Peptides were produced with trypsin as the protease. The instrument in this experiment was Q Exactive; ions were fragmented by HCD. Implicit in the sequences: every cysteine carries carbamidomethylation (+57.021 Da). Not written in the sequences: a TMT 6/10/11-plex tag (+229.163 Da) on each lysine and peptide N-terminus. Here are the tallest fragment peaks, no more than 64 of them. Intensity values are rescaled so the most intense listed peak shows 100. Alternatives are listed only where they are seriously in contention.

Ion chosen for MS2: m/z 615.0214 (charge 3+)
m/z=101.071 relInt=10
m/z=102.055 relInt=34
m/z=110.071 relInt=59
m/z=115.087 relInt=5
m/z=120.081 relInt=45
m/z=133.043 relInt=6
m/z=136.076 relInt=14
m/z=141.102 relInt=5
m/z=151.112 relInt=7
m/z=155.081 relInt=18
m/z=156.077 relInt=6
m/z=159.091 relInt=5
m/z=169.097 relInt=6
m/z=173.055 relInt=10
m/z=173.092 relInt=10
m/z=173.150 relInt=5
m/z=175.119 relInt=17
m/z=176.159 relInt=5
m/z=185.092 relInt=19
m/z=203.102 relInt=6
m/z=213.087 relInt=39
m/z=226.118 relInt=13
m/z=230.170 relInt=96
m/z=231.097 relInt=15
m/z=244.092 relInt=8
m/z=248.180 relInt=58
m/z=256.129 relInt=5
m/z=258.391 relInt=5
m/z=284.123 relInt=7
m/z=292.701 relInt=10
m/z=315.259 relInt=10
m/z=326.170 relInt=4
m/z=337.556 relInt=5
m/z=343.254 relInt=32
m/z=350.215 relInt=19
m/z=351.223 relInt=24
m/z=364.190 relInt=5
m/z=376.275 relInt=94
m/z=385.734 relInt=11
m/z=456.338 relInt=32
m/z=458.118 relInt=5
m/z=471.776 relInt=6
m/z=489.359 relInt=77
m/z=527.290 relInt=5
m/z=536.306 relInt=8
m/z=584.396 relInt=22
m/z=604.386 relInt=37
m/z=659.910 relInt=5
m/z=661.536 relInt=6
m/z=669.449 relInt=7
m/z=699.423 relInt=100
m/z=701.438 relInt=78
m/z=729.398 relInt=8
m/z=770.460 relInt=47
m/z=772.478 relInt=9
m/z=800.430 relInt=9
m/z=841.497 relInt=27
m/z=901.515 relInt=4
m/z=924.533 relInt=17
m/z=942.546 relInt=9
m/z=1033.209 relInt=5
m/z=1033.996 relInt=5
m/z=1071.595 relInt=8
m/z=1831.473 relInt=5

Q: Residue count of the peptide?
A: Peptide length = 13 residues.

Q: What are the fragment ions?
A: y1 376.28 | y2 489.36 | y3 604.39 | y4 701.44 | y4^2 351.22 | y5 772.48 | y6 901.52 | b1 343.25 | b2 456.34 | b3 584.40 | b4 699.42 | b5 770.46 | b6 841.50 | b7 942.55 | b8 1071.60 | b7-H2O 924.53 | a1 315.26 | internal AP-CO 141.10 | internal AT-H2O 155.08 | internal AP 169.10 | internal AT 173.09 | internal PD-CO 185.09 | internal TE-CO 203.10 | internal PD 213.09 | internal TE 231.10 | internal QD 244.09 | internal APD 284.12 | internal PDI 326.17 | Imm-Q 101.07 | Imm-E 102.06 | tag ion 230.17

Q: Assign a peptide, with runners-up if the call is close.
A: ILQDAATEAPDIK
Probability: 99%

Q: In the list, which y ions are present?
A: y1, y2, y3, y4, y5 and y6.

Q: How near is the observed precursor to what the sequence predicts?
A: Using the theoretical m/z of 615.0241, one obtains an error of -4.4 ppm.

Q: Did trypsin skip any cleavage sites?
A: None.

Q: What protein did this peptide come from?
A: Protection of telomeres protein 1 (Pot1, Q91WC1), residues 406 to 418; number of other genes with the same peptide: 1.